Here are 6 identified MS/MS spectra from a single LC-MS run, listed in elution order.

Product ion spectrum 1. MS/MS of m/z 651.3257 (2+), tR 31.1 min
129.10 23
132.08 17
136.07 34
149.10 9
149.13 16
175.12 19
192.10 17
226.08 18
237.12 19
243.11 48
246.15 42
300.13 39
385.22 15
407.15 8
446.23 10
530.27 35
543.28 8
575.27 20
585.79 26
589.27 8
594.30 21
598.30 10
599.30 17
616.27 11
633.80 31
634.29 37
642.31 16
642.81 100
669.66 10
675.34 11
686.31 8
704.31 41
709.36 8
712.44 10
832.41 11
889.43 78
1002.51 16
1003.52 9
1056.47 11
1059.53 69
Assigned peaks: y1 +R = 175.12, y2 +A = 246.15, y4 +AE = 446.23, y5 +E = 575.27, y6 +E = 704.31, y7 +K = 832.41, y8 +G = 889.43, y9 +L = 1002.51, y10 +G = 1059.53, y10^2 = 530.27, y11^2 +Q = 594.30, b2 +NQ = 243.11, b3 +G = 300.13, y6-18 = 686.31, y11-17^2 = 585.79, b2-17 = 226.08, b7-18 = 709.36, precursor-18^2 = 642.31, precursor-17^2 = 642.81
Proposed sequence: NQGLGKEEAEAR - 99%
PTMs: none | Share of listed intensity explained: 65% | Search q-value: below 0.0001

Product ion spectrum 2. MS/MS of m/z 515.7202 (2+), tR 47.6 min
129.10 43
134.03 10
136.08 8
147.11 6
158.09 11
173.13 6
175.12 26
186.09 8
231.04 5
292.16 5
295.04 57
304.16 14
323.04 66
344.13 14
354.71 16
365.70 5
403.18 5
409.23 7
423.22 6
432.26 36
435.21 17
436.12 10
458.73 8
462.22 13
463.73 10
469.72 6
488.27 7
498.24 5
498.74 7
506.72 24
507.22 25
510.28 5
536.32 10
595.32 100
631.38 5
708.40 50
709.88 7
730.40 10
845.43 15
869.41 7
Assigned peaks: y1 +R = 175.12, y2 +E = 304.16, y3 +K = 432.26, y4 +Y = 595.32, y5 +I = 708.40, y5^2 = 354.71, y6 +C[+58.0055] = 869.41, y6^2 = 435.21, b2 +C[+58.0055]C[+58.0055] = 323.04, b3 +I = 436.12, y1-17 = 158.09, a1 = 134.03, a2 = 295.04, precursor-18^2 = 506.72, YK internal = 292.16, imm(Y) = 136.08, precursor-18^2 M+1 = 507.22
Proposed sequence: C[+58.0055]C[+58.0055]IYKER - 90%

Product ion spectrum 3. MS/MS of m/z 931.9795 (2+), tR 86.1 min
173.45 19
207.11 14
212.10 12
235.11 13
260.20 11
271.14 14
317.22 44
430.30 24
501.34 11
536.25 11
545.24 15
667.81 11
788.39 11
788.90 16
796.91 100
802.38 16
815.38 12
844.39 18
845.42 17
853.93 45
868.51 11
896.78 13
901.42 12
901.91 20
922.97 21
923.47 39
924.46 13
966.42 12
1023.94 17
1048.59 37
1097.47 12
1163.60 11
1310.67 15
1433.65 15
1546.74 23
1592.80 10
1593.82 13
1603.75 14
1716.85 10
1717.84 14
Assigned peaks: y2 +IK = 260.20, y3 +G = 317.22, y4 +L = 430.30, y5 +A = 501.34, y10 = 1048.59, y11 +D = 1163.60, y12 +F = 1310.67, y15 +PNA = 1592.80, y15^2 = 796.91, y16^2 +N = 853.93, b3 +GVN = 271.14, b8 = 815.38, b14 = 1433.65, b15 +L = 1546.74, b16 +G = 1603.75, b16^2 = 802.38, b17 +I = 1716.85, y15-17^2 = 788.39, y16-17^2 = 845.42, b6-17 = 536.25, precursor-18^2 = 922.97, precursor-17^2 = 923.47, YA-28 internal = 207.11, NP internal = 212.10, YA internal = 235.11, PNAFD internal = 545.24, y15-17^2 M+1 = 788.90, b17 M+1 = 1717.84
Proposed sequence: GVNPNAFDGRGNYALGIK - 99%
PTMs: none | Share of listed intensity explained: 78% | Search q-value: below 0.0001

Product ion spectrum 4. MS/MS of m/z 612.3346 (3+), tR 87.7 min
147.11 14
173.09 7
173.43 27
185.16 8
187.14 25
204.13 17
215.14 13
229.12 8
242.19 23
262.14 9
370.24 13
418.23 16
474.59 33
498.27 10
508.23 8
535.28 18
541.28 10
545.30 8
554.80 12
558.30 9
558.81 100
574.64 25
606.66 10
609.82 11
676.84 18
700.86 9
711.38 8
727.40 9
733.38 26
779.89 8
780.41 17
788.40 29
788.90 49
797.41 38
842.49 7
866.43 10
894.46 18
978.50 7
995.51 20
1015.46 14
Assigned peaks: y1 +K = 147.11, y2 +D = 262.14, y4 +GV = 418.23, y7 +SFK = 780.41, y8 +N = 894.46, y9 +T = 995.51, y9^2 = 498.27, y10^2 +I = 554.80, y12^2 +ED = 676.84, y13^2 +L = 733.38, y14^2 +Q = 797.41, y15^3 +K = 574.64, b2 +LK = 242.19, b3 +Q = 370.24, b6 +LED = 727.40, y9-17 = 978.50, y14-18^2 = 788.40, y14-17^2 = 788.90, precursor-17^3 = 606.66, IT-28 internal = 187.14, IT internal = 215.14, DI internal = 229.12
Proposed sequence: LKQLEDITNSFKGVDK - 99%
PTMs: none | Share of listed intensity explained: 57% | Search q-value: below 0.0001

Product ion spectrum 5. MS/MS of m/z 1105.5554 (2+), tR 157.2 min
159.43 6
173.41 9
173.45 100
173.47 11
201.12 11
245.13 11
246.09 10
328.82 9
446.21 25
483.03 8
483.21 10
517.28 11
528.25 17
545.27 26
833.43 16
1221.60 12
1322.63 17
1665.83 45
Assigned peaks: y11 = 1221.60, y12 +T = 1322.63, y15 +PFV = 1665.83, y15^2 = 833.43, b2 +SL = 201.12, b4 +MN = 446.21, b5 +V = 545.27, b5-17 = 528.25, a5 = 517.28, LM internal = 245.13, MN internal = 246.09
Proposed sequence: SLMNVPFVTGDDELDALFVK - 90%
PTMs: none | Share of listed intensity explained: 57% | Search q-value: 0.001 | Organism: Enterocloster hominis

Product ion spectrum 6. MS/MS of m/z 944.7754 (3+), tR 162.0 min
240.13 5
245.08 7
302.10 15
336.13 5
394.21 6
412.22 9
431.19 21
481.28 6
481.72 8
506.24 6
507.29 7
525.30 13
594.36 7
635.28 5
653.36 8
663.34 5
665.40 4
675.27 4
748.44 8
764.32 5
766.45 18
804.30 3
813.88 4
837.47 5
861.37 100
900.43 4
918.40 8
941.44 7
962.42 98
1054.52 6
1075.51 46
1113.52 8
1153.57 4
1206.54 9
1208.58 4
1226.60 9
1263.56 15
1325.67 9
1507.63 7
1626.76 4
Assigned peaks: y2 +C[+58.0055]R = 336.13, y4 +AV = 506.24, y5 +E = 635.28, y6 +E = 764.32, y7 +P = 861.37, y7^2 = 431.19, y8 +T = 962.42, y8^2 = 481.72, y9 +I = 1075.51, y10 +M = 1206.54, y11 +G = 1263.56, y13 +DE = 1507.63, b5 = 412.22, b6 +I = 525.30, b7 +Q = 653.36, b8 +I = 766.45, b9 +A = 837.47, b11 +C[+58.0055]D = 1113.52, b12 +L = 1226.60, b13 +V = 1325.67, b16 +DEG = 1626.76, b5-18 = 394.21, b6-18 = 507.29, b8-18 = 748.44, b12-18 = 1208.58, APA internal = 240.13, DE internal = 245.08, DEG internal = 302.10, PAAIQ internal = 481.28, PAAIQI internal = 594.36
Proposed sequence: TAPAAIQIAC[+58.0055]DLVDEGMITPEEAVC[+58.0055]R - 90%

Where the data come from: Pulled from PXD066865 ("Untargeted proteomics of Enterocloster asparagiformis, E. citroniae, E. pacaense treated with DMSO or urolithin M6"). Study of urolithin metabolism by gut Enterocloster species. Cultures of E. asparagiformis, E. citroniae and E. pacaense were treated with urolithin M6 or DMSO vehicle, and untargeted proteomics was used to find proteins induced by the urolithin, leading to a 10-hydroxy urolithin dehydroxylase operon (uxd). Sample conditions: material: cell lysate; treatment: vehicle (DMSO); time: 4 h. Digestion: trypsin. Instrument: Orbitrap Fusion.